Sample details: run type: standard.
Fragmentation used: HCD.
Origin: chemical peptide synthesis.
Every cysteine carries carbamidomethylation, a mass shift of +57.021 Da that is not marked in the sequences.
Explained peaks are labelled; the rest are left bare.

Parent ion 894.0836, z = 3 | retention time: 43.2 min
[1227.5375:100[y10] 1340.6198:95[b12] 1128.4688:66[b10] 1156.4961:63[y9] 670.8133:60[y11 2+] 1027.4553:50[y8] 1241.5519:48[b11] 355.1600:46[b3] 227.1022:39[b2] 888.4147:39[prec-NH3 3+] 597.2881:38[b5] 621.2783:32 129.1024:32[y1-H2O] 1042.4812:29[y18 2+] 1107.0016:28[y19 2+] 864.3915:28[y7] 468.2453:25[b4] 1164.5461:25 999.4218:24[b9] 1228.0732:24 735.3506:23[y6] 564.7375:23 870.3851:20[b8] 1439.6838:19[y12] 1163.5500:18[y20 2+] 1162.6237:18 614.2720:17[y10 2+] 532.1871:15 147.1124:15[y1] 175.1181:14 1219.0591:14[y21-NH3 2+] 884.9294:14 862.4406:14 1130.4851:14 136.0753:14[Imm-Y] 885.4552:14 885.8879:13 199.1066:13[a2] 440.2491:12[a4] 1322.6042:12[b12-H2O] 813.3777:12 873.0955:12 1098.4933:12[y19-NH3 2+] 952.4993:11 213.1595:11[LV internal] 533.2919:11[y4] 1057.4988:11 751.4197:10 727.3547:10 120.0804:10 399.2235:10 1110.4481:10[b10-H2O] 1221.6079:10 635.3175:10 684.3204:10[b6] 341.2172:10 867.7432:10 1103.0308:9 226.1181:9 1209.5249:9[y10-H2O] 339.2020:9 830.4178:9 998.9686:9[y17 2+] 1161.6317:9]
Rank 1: PEQLESGEEELVLAEYESDEEKK (prob. 0.99)
Modifications: none; Calculated monoisotopic mass: 2679.2287 Da; Mass error: +0.1 ppm; Measured neutral mass: 2679.229 Da